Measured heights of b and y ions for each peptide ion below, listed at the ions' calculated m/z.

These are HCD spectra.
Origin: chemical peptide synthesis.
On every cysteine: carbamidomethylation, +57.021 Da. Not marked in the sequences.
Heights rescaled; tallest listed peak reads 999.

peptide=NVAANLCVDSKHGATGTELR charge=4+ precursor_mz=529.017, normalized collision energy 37
175.12 302 y1
214.12 393 b2
285.16 113 b3
288.20 522 y2
356.19 80 b4
417.25 89 y3
470.24 77 b5
471.24 563 y9++
510.92 136 y14+++
518.29 87 y4
535.29 63 y10++
548.61 71 y15+++
575.31 303 y5
578.81 339 y11++
636.32 432 y12++
676.36 390 y6
685.85 520 y13++
747.40 174 y7
765.87 779 y14++
804.42 999 y8
822.41 298 y15++
879.43 125 y16++
941.48 694 y9
1069.57 83 y10
1271.63 73 y12

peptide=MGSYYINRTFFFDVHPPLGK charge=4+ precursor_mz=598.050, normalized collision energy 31
147.11 50 y1
189.07 169 b2
204.13 84 y2
256.17 52 y5++
276.10 96 b3
317.22 10 y3
324.70 99 y6++
374.23 130 y7++
414.27 96 y4
431.74 20 y8++
439.16 7 b4
505.28 40 y9++
511.32 999 y5
558.96 9 y14+++
578.81 46 y10++
596.66 43 y15+++
648.38 103 y6
651.01 133 y16+++
652.35 19 y11++
705.37 81 y17+++
734.38 53 y18+++
747.45 43 y7
748.36 6 b19+++
753.38 103 y19+++
837.94 94 y14++
862.48 81 y8
894.48 186 y15++
976.01 208 y16++
1009.55 77 y9
1057.55 48 y17++
1156.61 38 y10

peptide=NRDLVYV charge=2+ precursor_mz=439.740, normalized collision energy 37
118.09 363 y1
271.15 134 b2
281.15 275 y2
386.18 922 b3
499.26 999 b4
598.33 793 b5
761.39 79 b6